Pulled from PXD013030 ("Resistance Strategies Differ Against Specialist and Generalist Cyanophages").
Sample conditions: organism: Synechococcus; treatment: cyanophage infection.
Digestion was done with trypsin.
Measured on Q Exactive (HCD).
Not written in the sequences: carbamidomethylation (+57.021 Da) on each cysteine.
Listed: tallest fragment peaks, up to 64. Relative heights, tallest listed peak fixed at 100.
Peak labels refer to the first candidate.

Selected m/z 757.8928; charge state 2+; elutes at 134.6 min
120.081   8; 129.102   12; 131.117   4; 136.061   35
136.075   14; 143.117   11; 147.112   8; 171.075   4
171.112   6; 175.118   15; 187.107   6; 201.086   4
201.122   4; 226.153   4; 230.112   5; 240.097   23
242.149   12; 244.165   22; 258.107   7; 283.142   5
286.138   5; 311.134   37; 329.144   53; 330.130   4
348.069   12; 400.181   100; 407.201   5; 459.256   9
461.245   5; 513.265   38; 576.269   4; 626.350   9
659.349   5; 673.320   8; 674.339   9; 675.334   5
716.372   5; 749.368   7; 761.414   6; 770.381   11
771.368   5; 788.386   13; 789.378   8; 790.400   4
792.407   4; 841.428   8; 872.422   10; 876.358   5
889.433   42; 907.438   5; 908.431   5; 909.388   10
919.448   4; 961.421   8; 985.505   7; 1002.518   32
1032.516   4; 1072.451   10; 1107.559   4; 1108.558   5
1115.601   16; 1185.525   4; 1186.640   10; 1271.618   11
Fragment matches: 147.112 y1+, 244.165 y2+, 459.256 y4+, 674.339 y6+, 788.386 y7+, 889.433 y8+, 1002.518 y9+, 1115.601 y10+, 1186.640 y11+, 171.075 b2+, 258.107 b3+, 329.144 b4+, 400.181 b5+, 513.265 b6+, 626.350 b7+, 1271.618 b13+, 129.102 y1-H2O+, 226.153 y2-H2O+, 770.381 y7-H2O+, 240.097 b3-H2O+, 311.134 b4-H2O+, 230.112 a3+
Peptide call: (+27.99)-AASAALITNTNSQPK, 0.85
Precursor error: -1.7 ppm
Matched intensity: 61%
Backbone bonds with an ion: 11 of 14
Precursor neutral mass: 1513.771 Da
Order not fixed by the main ion series: A1-A2, T10-N11, S12-Q13